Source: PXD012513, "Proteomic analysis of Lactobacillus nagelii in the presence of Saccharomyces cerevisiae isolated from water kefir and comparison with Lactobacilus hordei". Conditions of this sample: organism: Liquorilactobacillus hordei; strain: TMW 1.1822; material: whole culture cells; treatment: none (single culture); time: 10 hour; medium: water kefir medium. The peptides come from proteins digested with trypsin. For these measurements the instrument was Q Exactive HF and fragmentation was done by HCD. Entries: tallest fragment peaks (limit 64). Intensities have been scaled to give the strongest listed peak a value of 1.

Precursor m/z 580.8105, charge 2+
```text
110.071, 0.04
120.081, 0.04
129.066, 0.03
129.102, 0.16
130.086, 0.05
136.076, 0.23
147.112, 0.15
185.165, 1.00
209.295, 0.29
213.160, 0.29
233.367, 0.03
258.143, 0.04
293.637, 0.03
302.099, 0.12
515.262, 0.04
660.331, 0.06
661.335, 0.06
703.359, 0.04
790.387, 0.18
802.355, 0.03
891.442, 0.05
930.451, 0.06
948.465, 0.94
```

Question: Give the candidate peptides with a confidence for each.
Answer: LVGTSQAEVEK
Reliability: confident

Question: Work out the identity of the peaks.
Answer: 185.17 -> a2, 948.47 -> y9, 213.16 -> b2, 790.39 -> y7, 129.10 -> y1-H2O, 147.11 -> y1, 930.45 -> y9-H2O, 891.44 -> y8, 130.09 -> y1-NH3, 515.26 -> y10-H2O++, 258.14 -> y2-H2O, 703.36 -> y6